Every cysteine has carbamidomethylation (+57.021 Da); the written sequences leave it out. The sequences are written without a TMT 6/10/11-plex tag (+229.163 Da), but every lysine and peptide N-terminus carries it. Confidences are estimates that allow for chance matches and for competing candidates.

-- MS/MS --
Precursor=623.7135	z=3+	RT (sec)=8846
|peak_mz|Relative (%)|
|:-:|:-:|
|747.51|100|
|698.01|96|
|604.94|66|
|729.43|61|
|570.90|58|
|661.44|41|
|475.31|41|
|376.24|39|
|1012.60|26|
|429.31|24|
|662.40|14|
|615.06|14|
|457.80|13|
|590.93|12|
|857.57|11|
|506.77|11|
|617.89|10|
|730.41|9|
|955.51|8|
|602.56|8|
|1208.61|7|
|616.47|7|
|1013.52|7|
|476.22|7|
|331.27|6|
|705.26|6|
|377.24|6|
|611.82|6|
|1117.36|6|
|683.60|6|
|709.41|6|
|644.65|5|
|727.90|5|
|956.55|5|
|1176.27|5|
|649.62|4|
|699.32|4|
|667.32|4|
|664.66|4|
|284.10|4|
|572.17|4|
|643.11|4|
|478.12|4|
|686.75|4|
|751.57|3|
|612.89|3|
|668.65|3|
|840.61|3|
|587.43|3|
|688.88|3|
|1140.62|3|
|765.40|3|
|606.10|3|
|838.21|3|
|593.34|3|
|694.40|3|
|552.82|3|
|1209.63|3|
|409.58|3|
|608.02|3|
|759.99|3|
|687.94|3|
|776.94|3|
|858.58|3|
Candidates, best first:
1) TVSVLPEGPVWVK: very strong
Theoretical neutral mass: 1868.1177 Da
Backbone bonds with an ion: 7 of 12
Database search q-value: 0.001
From protein: Basement membrane-specific heparan sulfate proteoglycan core protein (HSPG2, P98160)
Position in protein: 3113-3125
Measured neutral mass: 1868.119 Da
Cleavage: one end was not made by the enzyme
Residues whose order the peaks leave open: T1-V4, P6-E7, P9-V10
Assignments: 376.24 is y1 | 377.24 is y1+i | 429.31 is y5^2 | 457.80 is y6^2 | 475.31 is y2 | 476.22 is y2+i | 506.77 is b8^2 | 570.90 is y8^2 | 604.94 is b10^2 | 616.47 is b4 | 617.89 is p-H2O^3 | 661.44 is y3 | 662.40 is y3+i | 698.01 is b11^2 | 729.43 is b5 | 730.41 is b5+i | 747.51 is b12^2 | 857.57 is y5 | 858.58 is y5+i | 955.51 is b7 | 956.55 is b7+i | 1012.60 is b8 | 1013.52 is b8+i | 1140.62 is y8 | 1208.61 is b10 | 1209.63 is b10+i

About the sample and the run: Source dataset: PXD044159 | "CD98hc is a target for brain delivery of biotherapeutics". The biological source of the sample is Homo sapiens. Enzymatic digestion was performed using trypsin. Fragmentation was carried out by CID, with Orbitrap Fusion as the instrument. MS2 resolution: low (0.5 m/z tolerance).